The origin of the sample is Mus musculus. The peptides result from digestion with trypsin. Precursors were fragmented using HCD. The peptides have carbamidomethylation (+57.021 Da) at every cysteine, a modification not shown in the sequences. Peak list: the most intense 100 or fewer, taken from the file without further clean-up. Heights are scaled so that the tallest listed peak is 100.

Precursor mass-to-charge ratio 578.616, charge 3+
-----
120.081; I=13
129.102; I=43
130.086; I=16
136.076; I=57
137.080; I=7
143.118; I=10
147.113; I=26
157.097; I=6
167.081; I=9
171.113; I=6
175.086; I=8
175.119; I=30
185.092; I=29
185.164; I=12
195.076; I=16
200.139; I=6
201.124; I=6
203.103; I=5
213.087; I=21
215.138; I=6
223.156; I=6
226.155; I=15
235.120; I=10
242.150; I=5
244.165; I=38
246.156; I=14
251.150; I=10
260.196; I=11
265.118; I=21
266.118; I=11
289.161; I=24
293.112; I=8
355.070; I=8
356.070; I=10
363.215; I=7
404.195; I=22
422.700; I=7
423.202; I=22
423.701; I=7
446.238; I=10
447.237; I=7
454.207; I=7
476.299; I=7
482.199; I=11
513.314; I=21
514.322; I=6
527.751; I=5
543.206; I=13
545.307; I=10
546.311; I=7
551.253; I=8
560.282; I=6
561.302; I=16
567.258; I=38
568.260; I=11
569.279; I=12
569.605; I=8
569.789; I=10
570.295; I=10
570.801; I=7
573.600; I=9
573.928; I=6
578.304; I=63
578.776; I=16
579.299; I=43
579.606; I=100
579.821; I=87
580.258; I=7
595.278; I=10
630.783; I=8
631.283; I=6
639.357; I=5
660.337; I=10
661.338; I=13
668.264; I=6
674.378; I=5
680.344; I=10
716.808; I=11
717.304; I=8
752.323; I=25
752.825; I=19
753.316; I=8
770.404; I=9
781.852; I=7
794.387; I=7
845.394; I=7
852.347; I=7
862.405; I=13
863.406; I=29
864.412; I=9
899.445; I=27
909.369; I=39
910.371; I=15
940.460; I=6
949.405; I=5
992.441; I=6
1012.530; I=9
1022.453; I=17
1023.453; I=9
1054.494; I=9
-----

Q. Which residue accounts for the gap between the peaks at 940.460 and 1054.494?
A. It works out to 114.034, which fits asparagine (N) (residue mass 114.043).

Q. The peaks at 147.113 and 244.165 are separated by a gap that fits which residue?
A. That is a gap of 97.052, so it matches proline (P) (residue mass 97.053).

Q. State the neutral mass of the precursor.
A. (m/z − 1.00728) × 3 = 1732.826 Da.

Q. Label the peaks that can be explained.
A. 129.102 -> y1-H2O | 130.086 -> y1-NH3 | 136.076 -> immonium Y | 137.080 -> immonium Y M+1 | 147.113 -> y1 | 226.155 -> b2 | 244.165 -> y2 | 363.215 -> b3 | 404.195 -> y3 | 476.299 -> b4 | 527.751 -> b9 2+ | 567.258 -> y4 | 568.260 -> y4 M+1 | 639.357 -> b5 | 680.344 -> y5 | 794.387 -> y6 | 940.460 -> b8 | 949.405 -> y8-NH3 | 1054.494 -> b9

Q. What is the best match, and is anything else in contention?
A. KPHLYEGDNLYCPK (firm)

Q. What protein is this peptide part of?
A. Tetratricopeptide repeat protein 7A (Ttc7a, Q8BGB2), residues 327 to 340; it is shared, with other genes numbering 1.

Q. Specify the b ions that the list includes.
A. b2, b3, b4, b5, b8 and b9.